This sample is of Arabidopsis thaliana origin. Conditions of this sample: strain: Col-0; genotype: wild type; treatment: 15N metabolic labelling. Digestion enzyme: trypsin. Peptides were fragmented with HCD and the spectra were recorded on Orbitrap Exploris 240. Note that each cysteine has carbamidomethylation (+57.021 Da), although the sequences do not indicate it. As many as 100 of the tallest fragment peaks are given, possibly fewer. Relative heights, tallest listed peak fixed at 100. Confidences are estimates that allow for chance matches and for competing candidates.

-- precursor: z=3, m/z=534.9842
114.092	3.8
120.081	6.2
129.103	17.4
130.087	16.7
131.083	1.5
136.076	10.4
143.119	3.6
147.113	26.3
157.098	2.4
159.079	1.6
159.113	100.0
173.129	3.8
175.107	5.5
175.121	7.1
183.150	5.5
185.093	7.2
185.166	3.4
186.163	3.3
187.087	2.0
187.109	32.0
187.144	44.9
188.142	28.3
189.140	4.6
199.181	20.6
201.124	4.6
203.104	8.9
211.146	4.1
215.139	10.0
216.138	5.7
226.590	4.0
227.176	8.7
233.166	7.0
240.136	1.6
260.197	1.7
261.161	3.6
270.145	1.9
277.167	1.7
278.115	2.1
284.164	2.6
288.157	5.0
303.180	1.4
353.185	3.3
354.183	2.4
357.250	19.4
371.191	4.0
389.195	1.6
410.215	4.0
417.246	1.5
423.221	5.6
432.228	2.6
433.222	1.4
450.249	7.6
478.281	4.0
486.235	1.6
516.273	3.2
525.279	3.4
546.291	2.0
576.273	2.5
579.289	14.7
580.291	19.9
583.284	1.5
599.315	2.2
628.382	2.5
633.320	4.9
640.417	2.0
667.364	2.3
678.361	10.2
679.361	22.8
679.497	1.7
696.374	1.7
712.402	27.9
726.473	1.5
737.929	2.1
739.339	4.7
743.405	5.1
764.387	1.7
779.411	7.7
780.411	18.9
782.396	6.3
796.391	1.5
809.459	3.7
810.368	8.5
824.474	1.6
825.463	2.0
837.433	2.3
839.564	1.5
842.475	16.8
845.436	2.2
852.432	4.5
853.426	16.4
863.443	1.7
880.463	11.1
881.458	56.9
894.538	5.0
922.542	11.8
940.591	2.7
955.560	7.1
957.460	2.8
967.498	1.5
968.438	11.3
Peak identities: 147.11 = y1 +K; 260.20 = y2 +L; 159.11 = y3++ +G; 726.47 = y7; 940.59 = y9 +TI; 737.93 = y14++; 216.14 = b2 +KS; 764.39 = b7; 129.10 = y1-H2O; 130.09 = y1-NH3; 188.14 = a2; 136.08 = Imm-Y
Candidate: KSGINYTIVRPGGLK
Confidence in the match: 99%
Molecular formula: C72H123N21O20; Calculated mass: 1601.9253 Da; Precursor mass error: +3.4 ppm; Backbone bonds with an ion: 8 of 14; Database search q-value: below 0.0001; Stretches of unproven order: G3-Y6, V9-G12
Apparently also in the isolation window: SVTTVEFQR (2+), giving 175.12 = y1; 187.11 = b2; 288.16 = b3; 303.18 = y2; 450.25 = y3; 579.29 = y4; 678.36 = y5; 779.41 = y6